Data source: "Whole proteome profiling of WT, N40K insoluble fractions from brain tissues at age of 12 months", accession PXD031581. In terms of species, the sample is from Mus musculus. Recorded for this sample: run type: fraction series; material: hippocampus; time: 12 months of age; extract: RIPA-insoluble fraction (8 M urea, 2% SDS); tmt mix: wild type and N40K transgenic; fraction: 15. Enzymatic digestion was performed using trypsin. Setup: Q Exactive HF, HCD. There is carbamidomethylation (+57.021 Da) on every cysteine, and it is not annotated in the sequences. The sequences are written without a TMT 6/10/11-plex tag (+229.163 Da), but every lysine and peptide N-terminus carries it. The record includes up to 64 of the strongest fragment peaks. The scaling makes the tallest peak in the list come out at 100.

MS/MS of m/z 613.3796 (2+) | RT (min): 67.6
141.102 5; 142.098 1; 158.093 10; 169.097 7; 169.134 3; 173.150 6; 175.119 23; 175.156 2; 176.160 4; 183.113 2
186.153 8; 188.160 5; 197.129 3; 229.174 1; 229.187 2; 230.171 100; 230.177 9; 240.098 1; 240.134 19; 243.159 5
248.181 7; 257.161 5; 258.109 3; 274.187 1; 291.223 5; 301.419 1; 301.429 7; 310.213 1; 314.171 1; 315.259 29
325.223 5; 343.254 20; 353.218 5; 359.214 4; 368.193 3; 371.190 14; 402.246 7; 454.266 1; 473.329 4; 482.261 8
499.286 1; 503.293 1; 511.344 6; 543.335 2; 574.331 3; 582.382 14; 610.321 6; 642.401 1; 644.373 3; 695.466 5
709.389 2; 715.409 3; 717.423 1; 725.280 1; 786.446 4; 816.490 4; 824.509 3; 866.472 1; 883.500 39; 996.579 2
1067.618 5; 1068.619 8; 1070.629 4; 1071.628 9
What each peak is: 175.119 = y1 +R, 274.187 = y2 +V, 402.246 = y3 +Q, 644.373 = y5 +LE, 715.409 = y6 +A, 786.446 = y7 +A, 883.500 = y8 +P, 343.254 = b1 +L, 511.344 = b3 +PA, 582.382 = b4 +A, 695.466 = b5 +L, 824.509 = b6 +E, 158.093 = y1-NH3, 257.161 = y2-NH3, 866.472 = y8-NH3, 315.259 = a1, 240.134 = internal PAA, 314.171 = internal ALE, 353.218 = internal PAAL, 371.190 = internal LEQ, 482.261 = internal PAALE, 610.321 = internal PAALEQ, 230.171 = cleaved tag
What it could be:
* LPAALEQVR [0.99]
Modifications: only the fixed ones | Calculated monoisotopic mass: 1224.7393 Da | Bonds covered: 8 of 8 | From protein: Next to BRCA1 gene 1 protein (Nbr1, P97432) | Precursor neutral mass: 1224.745 Da | Order not fixed by the main ion series: none